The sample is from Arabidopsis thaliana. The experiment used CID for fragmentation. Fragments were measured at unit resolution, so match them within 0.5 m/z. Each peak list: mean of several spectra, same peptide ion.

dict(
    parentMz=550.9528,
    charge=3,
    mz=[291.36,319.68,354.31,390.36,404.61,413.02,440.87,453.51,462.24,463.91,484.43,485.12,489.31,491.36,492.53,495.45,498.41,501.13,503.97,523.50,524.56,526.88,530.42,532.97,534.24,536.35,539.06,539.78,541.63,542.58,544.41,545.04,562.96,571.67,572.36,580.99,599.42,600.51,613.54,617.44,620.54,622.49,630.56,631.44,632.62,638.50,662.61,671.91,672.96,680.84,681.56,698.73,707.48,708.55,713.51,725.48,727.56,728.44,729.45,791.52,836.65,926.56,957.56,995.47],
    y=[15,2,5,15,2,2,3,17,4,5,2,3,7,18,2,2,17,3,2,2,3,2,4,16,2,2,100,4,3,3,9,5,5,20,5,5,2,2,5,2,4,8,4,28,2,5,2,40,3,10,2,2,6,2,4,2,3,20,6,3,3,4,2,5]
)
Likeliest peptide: (itraq4)-FC(cam)FEPTSFTVK(itraq4)
Reliability: 99%
Formula: C72[13C]6H115N15[15N]2O20S | Calculated monoisotopic mass: 1649.8367 Da | Matched intensity: 35% | Stretches of unproven order: F1-C2, P5-T6
Assigned peaks: 631.44 [b9++], 728.44 [b4+], 491.36 [y3+], 453.51 [y7-H2O++], 498.41 [b7-H2O++], 291.36 [y1+], 390.36 [y2+], 680.84 [b10++ or y10++], 622.49 [b9-H2O++], 729.45 [b4+ isotope], 638.50 [y4+], 926.56 [b6+], 725.48 [y5+], 600.51 [y9++], 492.53 [y3+ isotope], 599.42 [b3+], 526.88 [y8++]